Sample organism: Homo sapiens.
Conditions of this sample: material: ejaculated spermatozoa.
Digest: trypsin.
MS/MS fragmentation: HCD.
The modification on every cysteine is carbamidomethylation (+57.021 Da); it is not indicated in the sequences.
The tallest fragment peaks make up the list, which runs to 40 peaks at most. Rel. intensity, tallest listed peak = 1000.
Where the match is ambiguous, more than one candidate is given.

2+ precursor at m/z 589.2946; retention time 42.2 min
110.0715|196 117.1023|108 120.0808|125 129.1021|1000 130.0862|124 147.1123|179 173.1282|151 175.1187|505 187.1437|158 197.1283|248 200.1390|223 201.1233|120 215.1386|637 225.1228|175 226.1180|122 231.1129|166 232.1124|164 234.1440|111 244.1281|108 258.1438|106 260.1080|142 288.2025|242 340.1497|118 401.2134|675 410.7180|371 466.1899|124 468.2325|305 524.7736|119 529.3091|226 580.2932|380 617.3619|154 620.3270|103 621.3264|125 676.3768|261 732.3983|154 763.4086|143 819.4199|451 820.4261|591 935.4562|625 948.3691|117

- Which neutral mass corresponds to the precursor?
  1176.575 Da, which is the difference m/z − 1.00728 multiplied by 2.

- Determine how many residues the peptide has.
  Residues: 10.

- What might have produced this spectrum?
  ELDGSFKPER [99%]

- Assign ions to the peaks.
  imm F 120.08
y1+ 175.12
a2+ 215.14
b2-H2O+ 225.12
b3-H2O+ 340.15
y3+ 401.21
y7++ 410.72
y8++ 468.23
y9++ 524.77
y4+ 529.31
precursor-H2O++ 580.29
y5+ 676.38
y6+ 763.41
y7+ 820.43
y8+ 935.46

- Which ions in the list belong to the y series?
  y1, y3, y4, y5, y6, y7, y8 and y9.